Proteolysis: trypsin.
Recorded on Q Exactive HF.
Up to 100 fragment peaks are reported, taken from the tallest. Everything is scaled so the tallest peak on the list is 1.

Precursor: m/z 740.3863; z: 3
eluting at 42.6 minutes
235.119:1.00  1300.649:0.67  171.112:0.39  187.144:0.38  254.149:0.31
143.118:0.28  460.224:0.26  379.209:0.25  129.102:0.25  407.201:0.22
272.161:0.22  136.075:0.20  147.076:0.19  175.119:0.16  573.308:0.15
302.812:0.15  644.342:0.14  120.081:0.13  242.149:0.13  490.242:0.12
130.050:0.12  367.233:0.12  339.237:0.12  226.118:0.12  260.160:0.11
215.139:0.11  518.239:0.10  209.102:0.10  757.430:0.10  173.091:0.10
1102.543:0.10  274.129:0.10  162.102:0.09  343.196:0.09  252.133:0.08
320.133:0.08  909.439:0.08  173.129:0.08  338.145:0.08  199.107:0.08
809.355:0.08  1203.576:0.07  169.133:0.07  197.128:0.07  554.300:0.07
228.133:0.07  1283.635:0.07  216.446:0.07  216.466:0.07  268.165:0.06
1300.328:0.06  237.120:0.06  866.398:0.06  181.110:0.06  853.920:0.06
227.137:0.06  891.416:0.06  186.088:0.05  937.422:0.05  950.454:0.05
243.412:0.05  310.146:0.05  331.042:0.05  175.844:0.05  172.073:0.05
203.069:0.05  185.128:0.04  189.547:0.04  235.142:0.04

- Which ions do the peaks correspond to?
  175.119 y(1) | 460.224 y(4) | 573.308 y(5) | 644.342 y(6) | 757.430 y(7) | 1102.543 y(10) | 1203.576 y(11) | 1300.649 y(12) | 853.920 y(16)++ | 171.112 b(2) | 272.161 b(3) | 1283.635 y(12)-NH3 | 909.439 y(17)-NH3++ | 254.149 b(3)-H2O | 367.233 b(4)-H2O | 143.118 a(2) | 242.149 int(AIG) | 343.196 int(TLQ) | 407.201 int(PTAH)

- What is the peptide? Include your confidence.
  VATLQPTAHPTSEELAIGNNR
Est. probability: 99%
Not ruled out: none found

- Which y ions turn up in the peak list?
  y1, y4, y5, y6, y7, y10, y11, y12 and y16.

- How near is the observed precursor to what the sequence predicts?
  Calculated m/z: 740.3853; error: +1.3 ppm.